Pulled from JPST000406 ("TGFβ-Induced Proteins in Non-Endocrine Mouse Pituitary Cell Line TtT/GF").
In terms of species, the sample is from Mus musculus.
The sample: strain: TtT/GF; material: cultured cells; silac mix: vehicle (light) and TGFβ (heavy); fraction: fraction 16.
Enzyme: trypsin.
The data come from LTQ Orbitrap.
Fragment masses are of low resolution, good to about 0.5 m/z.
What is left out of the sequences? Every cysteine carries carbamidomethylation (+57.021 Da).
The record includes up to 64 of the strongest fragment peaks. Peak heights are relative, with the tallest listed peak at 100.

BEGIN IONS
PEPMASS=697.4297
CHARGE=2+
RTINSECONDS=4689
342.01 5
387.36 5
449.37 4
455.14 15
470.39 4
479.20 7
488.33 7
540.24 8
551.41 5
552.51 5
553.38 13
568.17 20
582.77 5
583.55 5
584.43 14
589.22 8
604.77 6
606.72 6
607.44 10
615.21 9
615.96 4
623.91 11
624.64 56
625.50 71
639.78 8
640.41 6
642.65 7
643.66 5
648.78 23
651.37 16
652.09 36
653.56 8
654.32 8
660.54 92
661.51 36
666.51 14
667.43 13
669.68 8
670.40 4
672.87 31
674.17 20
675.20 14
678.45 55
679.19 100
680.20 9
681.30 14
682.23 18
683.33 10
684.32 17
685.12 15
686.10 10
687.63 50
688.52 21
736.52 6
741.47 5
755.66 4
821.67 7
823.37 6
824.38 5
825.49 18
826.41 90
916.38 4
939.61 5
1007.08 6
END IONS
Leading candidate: LLLDIPLQTPHK[Label:13C(6)]
Confidence: 50%
Fragment matches:
488.33 y4+
826.41 y7+
939.61 y8+
584.43 y10++
455.14 b4+
568.17 b5+
540.24 a5+